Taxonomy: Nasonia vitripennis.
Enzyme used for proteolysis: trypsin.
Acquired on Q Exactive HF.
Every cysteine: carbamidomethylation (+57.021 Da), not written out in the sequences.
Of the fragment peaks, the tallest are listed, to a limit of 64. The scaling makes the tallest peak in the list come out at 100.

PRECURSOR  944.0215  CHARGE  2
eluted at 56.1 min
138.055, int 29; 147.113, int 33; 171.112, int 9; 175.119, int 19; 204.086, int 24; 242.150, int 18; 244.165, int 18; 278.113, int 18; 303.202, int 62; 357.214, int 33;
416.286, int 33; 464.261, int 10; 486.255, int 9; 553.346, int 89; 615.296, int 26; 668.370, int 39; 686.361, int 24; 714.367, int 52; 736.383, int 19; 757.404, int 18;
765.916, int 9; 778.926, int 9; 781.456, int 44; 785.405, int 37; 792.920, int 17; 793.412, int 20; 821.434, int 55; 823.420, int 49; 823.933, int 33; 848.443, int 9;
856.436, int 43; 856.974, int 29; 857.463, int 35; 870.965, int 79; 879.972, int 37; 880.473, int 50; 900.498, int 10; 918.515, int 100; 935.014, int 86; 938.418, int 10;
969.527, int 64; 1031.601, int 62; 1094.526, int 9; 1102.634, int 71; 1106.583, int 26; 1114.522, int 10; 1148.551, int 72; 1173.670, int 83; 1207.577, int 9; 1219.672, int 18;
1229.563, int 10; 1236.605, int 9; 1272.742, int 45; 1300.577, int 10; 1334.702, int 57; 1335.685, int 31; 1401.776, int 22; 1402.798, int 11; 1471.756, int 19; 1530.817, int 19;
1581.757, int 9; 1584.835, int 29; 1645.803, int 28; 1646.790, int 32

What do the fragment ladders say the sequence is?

The precursor m/z of 944.0215 at charge 2+ translates to a neutral mass of 1886.028 Da.

y-ion series, C-terminus onward, starting at 19.018 (water plus a proton):
y1 147.113: +128.095 = K
y? 303.202: +156.089 = tentatively R, or G + V, order unknown
y? 416.286: +113.084 = L/I
y? 553.346: +137.060 = H
y? 668.370: +115.024 = D
y? 781.456: +113.086 = L/I
y? 918.515: +137.059 = H
y? 1031.601: +113.086 = L/I
y? 1102.634: +71.033 = A
y? 1173.670: +71.036 = A
y? 1272.742: +99.072 = V
y? 1401.776: +129.034 = E
y? 1530.817: +129.041 = E
The last y ion falls 356.22 short of MH+, which corresponds to residues left unassigned

b series | from N-terminus | start H+ (1.007):
b? 357.214: +356.207 = residues left unassigned
b? 486.255: +129.041 = E
b? 615.296: +129.041 = E
b? 714.367: +99.071 = V
b? 785.405: +71.038 = A
b? 856.436: +71.031 = A
b? 969.527: +113.091 = L/I
b? 1106.583: +137.056 = H
b? 1219.672: +113.089 = L/I
b? 1334.702: +115.030 = D
b? 1471.756: +137.054 = H
b? 1584.835: +113.079 = L/I
The last b ion falls 284.19 short of MH+ minus water, which corresponds to tentatively K + R, order unknown

Partial sequence: [356.207 Da]EEVAALHLDHL[156.089 Da]K. Read L as L or I.

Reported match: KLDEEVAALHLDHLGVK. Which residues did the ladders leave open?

The gap of 356.207 is KLD, calculated 356.206.
The gap of 156.089 is GV, calculated 156.090.
Its calculated mass is 1886.026 Da, and the precursor gives 1886.028.

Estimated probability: 0.99
Fragment ions:
147.113	y1
303.202	y3
416.286	y4
553.346	y5
668.370	y6
781.456	y7
918.515	y8
1031.601	y9
1102.634	y10
1173.670	y11
1272.742	y12
1401.776	y13
1530.817	y14
765.916	y14^2
823.420	y15^2
879.972	y16^2
357.214	b3
486.255	b4
615.296	b5
714.367	b6
785.405	b7
856.436	b8
969.527	b9
1106.583	b10
1219.672	b11
1334.702	b12
1471.756	b13
736.383	b13^2
1584.835	b14
792.920	b14^2
821.434	b15^2
870.965	b16^2
900.498	y8-H2O
757.404	y14-NH3^2
935.014	prec-H2O^2
171.112	internal VA
242.150	internal VAA
880.473	y16^2 iso1